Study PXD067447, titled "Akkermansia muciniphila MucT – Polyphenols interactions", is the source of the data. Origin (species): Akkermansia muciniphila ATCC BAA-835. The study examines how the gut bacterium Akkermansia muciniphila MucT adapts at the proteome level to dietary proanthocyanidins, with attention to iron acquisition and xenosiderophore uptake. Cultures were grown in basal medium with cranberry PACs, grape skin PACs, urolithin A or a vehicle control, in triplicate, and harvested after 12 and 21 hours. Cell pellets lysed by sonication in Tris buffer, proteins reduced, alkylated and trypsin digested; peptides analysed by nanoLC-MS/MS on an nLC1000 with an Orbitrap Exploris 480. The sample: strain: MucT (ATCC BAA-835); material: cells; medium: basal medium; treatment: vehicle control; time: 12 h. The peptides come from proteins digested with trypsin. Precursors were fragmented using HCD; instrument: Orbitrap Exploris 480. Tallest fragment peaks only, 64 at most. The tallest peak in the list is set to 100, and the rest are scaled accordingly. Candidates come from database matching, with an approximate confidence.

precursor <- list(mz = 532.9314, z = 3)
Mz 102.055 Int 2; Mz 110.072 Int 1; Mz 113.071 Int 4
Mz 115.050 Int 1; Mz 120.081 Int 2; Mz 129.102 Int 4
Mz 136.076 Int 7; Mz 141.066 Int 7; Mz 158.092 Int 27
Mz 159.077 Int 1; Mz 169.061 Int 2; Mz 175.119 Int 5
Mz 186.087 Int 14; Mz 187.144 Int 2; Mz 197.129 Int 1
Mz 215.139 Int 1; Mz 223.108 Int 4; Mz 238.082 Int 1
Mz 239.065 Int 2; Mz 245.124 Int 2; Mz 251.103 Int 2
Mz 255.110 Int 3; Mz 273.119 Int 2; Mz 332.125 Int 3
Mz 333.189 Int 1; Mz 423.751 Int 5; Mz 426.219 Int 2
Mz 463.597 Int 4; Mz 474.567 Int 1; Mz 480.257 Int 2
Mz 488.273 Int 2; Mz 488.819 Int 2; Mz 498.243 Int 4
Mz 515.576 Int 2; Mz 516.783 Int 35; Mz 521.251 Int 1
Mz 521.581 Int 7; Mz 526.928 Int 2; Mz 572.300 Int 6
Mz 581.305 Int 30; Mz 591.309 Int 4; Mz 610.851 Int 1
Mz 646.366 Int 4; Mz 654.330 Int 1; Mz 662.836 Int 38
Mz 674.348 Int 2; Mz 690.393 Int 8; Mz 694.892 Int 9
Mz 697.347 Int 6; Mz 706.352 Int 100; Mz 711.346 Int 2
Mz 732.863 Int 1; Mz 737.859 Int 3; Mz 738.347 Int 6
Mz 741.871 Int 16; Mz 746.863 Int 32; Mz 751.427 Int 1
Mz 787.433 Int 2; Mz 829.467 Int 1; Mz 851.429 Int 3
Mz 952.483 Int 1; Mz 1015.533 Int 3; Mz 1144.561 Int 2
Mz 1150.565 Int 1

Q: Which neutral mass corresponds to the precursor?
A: (m/z − 1.00728) × 3 = 1595.772 Da.

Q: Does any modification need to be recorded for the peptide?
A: Nope.

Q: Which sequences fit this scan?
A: NASYEGERPLFASR
Probability: 99%
Other candidates: none found

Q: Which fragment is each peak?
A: 102.055 (imm E) | 120.081 (imm F) | 136.076 (imm Y) | 141.066 (AS-H2O internal) | 158.092 (a2) | 159.077 (AS internal) | 169.061 (b2-NH3) | 175.119 (y1) | 186.087 (b2) | 223.108 (SY-CO internal) | 245.124 (a3) | 251.103 (SY internal) | 255.110 (b3-H2O) | 273.119 (b3) | 333.189 (y3) | 423.751 (y7^2) | 480.257 (y4) | 488.273 (y8^2) | 516.783 (y9^2) | 526.928 (precursor-H2O^3) | 572.300 (y10-H2O^2) | 581.305 (y10^2) | 662.836 (y11^2) | 690.393 (y6) | 697.347 (y12-H2O^2) | 706.352 (y12^2) | 732.863 (y13-H2O^2) | 741.871 (y13^2) | 829.467 (y7-NH3) | 1015.533 (y9-NH3)

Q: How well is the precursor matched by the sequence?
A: The calculated m/z is 532.9303, so the error is +2.0 ppm.